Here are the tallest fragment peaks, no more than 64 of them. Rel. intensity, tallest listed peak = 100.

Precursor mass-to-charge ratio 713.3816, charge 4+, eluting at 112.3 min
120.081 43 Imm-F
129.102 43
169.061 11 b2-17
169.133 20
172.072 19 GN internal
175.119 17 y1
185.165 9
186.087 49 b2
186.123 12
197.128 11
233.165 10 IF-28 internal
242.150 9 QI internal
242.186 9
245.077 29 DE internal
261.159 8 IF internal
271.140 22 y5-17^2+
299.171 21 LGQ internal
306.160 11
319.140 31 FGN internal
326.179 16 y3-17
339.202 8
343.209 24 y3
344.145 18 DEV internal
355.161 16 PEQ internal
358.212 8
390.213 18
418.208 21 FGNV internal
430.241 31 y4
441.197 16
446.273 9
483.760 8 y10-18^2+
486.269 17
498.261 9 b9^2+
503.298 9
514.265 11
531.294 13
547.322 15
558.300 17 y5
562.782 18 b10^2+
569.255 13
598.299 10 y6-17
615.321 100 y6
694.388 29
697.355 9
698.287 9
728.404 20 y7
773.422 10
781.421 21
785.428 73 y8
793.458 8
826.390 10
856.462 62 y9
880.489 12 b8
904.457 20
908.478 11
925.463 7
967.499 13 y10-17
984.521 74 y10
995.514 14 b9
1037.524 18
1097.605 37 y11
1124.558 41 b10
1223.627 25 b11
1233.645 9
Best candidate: ANVKPEQIDEVIFGNVIQAGLGQSPAR (prob. 99%)
Modifications: none | Elemental formula: C125H204N36O40 | Calculated mass: 2849.5036 Da | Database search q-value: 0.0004

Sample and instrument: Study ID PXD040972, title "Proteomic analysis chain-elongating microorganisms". Conditions of this sample: organism: Clostridium kluyveri-dominated enrichment culture; material: cell pellet; medium: mineral medium. Enzymatic digestion was performed using trypsin. Peptides were fragmented with HCD and the spectra were recorded on Q Exactive.